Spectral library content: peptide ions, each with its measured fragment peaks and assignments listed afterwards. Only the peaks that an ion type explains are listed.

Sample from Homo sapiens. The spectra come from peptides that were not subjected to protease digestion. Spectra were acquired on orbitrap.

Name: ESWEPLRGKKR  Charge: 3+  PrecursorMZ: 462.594
102.056:115 [a1];112.087:22 [imm(R-NH3)];159.092:269 [imm(W)];175.120:316 [y1]
189.088:38 [a2];199.073:44 [b2-H2O];303.215:28 [y2];385.151:18 [b3-H2O]
488.336:14 [y4];837.551:105 [y7-NH3];854.571:999 [y7];965.616:128 [y8-H2O]
983.608:291 [y8];1169.698:281 [y9];1256.731:90 [y10]
Certainty: 99%

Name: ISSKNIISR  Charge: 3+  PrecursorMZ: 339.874
84.081:84 [imm(K-NH3)];86.097:999 [imm(L/I)];147.077:32 [internal-SS-CO];158.093:24 [y1-NH3]
173.129:49 [a2];175.072:25 [internal-SS];175.120:101 [y1];183.113:48 [b2-H2O]
200.140:16 [internal-NI-CO];201.123:41 [b2];216.134:63 [internal-SK];228.134:11 [internal-NI]
245.125:24 [y2-NH3];262.151:144 [y2];285.156:15 [internal-SSK-H2O];303.167:19 [internal-SSK]
375.235:220 [y3];400.739:18 [y7-NH3++];417.213:28 [internal-SSKN];443.761:23 [y8-H2O++]
488.320:200 [y4];502.299:24 [a5];530.296:31 [b5];585.338:27 [y5-NH3]
602.362:507 [y5];643.377:14 [b6];730.460:268 [y6];817.492:102 [y7]
887.495:98 [y8-NH3];904.524:358 [y8]
Certainty: 99%

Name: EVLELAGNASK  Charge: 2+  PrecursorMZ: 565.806
84.045:84 [imm(E-H2O)];84.081:75 [imm(K-NH3)];86.097:893 [imm(L/I)];101.071:33 [internal-AG-CO]
102.056:140 [a1];129.066:41 [internal-AG];129.103:133 [y1-H2O];147.113:80 [y1]
185.165:36 [internal-VL-CO];201.124:999 [a2];211.108:169 [b2-H2O];213.159:20 [internal-VL]
215.139:255 [internal-LE-CO];229.119:544 [b2];234.145:116 [y2];243.134:544 [internal-LE]
305.184:103 [y3];314.145:32 [internal-AGNA];324.193:284 [b3-H2O];342.203:101 [b3]
356.218:37 [internal-LEL];419.227:67 [y4];453.236:139 [b4-H2O];471.247:51 [b4]
476.247:503 [y5];529.275:23 [y6-H2O];547.285:873 [y6];660.368:845 [y7]
771.401:163 [y8-H2O];772.391:65 [y8-NH3];789.412:642 [y8];885.467:53 [y9-NH3]
902.494:677 [y9]
Certainty: 99%